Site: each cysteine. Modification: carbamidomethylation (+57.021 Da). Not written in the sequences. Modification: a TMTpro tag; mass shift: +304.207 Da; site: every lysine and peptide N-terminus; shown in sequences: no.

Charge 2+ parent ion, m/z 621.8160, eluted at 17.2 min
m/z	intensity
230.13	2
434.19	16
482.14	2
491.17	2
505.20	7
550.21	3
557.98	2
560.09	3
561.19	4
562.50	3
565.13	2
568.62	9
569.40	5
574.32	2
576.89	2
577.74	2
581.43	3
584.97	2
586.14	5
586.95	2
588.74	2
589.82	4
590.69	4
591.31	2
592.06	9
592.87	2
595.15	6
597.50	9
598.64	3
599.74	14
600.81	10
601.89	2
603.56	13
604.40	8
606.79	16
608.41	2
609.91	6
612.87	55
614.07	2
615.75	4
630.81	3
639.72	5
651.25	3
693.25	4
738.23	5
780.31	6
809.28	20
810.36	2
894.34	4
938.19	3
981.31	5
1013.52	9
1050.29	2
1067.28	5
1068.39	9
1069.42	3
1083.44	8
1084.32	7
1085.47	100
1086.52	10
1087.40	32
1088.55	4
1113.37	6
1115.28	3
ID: EASTSNSSR 99%
Molecular formula: C42[13C]7H84N14[15N]2O21 | Calculated mass: 1241.6172 Da | Error: +0.2 ppm | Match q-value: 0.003 | Source protein: Immunoglobulin-binding protein 1 (IGBP1, P78318)
Peak assignments: b1 434.19; b2 505.20; y5 550.21; b3-H2O 574.32; b3 592.06; b3 13C 592.87; precursor-H2O²⁺ 612.87; y6 651.25; b4 693.25; y7 738.23; b5 780.31; y8 809.28; y8 13C 810.36; b6 894.34; b7 981.31; b8 1068.39; b8 13C 1069.42

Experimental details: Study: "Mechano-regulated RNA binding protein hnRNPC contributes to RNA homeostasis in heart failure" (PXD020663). Organism of origin: Homo sapiens. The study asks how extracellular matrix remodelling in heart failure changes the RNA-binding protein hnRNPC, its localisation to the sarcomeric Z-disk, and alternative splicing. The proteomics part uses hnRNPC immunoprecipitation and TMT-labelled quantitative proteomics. Proteins were proteolysed with trypsin. Measured on Orbitrap Fusion Lumos (CID). Fragment tolerance: 0.5 m/z.